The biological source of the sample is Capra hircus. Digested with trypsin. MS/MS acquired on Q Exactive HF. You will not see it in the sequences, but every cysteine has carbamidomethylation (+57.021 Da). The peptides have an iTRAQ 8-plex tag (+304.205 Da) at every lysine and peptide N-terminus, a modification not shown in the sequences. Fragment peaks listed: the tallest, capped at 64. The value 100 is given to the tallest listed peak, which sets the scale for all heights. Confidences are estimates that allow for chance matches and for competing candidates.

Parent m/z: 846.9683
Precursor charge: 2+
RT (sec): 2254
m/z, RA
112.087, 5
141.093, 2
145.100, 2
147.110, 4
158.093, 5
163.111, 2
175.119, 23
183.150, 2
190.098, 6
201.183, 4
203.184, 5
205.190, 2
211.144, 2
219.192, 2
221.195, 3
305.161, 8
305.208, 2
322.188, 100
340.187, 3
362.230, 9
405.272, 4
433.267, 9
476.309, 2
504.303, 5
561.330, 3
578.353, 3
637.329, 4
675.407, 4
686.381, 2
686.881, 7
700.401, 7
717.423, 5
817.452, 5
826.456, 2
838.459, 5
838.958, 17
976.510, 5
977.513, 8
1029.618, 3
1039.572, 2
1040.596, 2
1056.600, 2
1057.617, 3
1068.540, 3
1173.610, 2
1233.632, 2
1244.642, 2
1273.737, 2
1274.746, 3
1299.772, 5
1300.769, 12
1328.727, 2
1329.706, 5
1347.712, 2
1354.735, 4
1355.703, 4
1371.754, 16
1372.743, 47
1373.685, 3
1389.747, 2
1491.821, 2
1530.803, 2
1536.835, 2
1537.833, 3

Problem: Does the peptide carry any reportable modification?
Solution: No.

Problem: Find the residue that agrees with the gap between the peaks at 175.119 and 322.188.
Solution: Measured gap 147.069 versus residue mass 147.068: a match to phenylalanine (F).

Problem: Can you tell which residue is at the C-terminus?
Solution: R = arginine.

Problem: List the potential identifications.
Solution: GAAGRPLELSDFR
Confidence: very high, 99%

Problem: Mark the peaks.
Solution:
ion	m/z
y1 +R	175.119
y2 +F	322.188
y5 +LSD	637.329
y8 +PLE	976.510
b1 +G	362.230
b2 +A	433.267
b3 +A	504.303
b4 +G	561.330
b5 +R	717.423
b8 +PLE	1056.600
b11 +LSD	1371.754
b11++	686.381
y1-NH3	158.093
y2-NH3	305.161
b5-NH3	700.401
b8-NH3	1039.572
b11-NH3	1354.735
a2	405.272
a3	476.309
p-NH3++	838.459
internal-PL-CO	183.150
internal-PL	211.144
internal-PLE	340.187
imm. R-NH3	112.087